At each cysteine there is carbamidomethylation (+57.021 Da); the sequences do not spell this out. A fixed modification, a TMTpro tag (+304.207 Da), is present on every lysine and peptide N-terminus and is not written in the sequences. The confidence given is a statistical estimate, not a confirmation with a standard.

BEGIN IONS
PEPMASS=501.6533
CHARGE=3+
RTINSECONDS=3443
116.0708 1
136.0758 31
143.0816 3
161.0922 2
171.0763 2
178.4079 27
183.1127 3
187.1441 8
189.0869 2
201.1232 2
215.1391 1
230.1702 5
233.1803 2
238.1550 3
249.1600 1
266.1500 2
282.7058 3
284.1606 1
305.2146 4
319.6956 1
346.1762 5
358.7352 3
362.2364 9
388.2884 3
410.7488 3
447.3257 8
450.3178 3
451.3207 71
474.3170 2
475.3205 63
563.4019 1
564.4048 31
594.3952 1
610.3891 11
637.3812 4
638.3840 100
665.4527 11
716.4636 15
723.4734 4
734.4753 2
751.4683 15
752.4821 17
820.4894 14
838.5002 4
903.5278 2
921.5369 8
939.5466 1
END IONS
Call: GIYISTLK
Assignment confidence: near certain, 99%
Modifications: only the fixed ones; Theoretical neutral mass: 1501.9365 Da; Precursor mass error: +1.0 ppm; Share of listed intensity explained: 83%; Bond coverage: 7 of 7; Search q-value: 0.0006; Protein match: Activator of 90 kDa heat shock protein ATPase homolog 1 (AHSA1, O95433); Organism: Homo sapiens; Neutral mass: 1501.938 Da; Peptide ends: one end was not made by the enzyme; Residues whose order the peaks leave open: none
Peak identities: 451.3207 y1, 564.4048 y2, 282.7058 y2^2, 665.4527 y3, 752.4821 y4, 362.2364 b1, 475.3205 b2, 638.3840 b3, 751.4683 b4, 838.5002 b5, 939.5466 b6, 734.4753 y4-18, 820.4894 b5-18, 921.5369 b6-18, 447.3257 a2, 610.3891 a3, 723.4734 a4, 161.0922 int(ST-28), 171.0763 int(ST-18), 183.1127 int(IS-18), 187.1441 int(TL-28), 189.0869 int(ST), 201.1232 int(IS), 215.1391 int(TL), 136.0758 imm. Y, 305.2146 cleaved tag

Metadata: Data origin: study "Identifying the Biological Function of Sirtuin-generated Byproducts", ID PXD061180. Biological source: Homo sapiens. Protein digestion was performed with trypsin. MS instrument: Orbitrap Fusion Lumos | fragmentation: HCD.